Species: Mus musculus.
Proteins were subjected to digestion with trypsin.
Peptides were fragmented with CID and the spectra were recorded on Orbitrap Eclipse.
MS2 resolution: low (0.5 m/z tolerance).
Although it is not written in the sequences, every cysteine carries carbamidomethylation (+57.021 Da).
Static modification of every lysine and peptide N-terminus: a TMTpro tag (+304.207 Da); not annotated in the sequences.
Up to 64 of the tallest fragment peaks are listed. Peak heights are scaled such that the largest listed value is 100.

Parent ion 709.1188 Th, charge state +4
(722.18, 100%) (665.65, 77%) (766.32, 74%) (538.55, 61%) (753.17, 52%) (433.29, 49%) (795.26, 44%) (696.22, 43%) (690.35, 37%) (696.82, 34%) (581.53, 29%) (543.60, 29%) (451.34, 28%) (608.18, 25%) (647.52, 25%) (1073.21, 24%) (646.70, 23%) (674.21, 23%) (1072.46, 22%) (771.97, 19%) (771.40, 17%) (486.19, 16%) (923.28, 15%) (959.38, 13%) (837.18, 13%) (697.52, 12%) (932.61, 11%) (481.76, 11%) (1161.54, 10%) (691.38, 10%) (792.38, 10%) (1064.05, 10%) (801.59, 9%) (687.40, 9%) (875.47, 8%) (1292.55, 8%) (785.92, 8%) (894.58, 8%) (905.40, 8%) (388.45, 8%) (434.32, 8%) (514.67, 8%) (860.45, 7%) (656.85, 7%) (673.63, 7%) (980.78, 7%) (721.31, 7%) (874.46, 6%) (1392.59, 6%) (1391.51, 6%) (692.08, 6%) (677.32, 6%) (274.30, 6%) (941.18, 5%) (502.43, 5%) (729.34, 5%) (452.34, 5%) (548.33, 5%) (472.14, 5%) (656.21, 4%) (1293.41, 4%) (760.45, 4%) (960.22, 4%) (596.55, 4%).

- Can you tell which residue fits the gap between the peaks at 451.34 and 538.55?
  The interval measures 87.21 and matches serine (S), residue mass 87.03.

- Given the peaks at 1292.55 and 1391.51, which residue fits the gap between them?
  That is a gap of 98.96, so it matches valine (V) (residue mass 99.07).

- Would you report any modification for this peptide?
  Nope.

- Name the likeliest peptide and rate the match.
  QPCPSDGDMVIDEDKSK, high

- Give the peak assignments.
  722.18	y7++
665.65	y6++
538.55	y2
753.17	b11++
433.29	b1
696.22	b10++
690.35	b3
581.53	b8++
543.60	y4++
451.34	y1
608.18	y5++
646.70	b9++
1072.46	y14++
771.40	y8++
923.28	y11++
837.18	y9++
932.61	b14++
1161.54	b8
691.38	b3 13C
687.40	b10-H2O++
1292.55	b9
894.58	y10++
980.78	y12++
874.46	b5
1392.59	b10 13C
1391.51	b10
502.43	a2
452.34	y1 13C
1293.41	b9 13C

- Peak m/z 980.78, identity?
  m/z 980.78 = y12++; the last 12 residues (DGDMVIDEDKSK), charge 2+.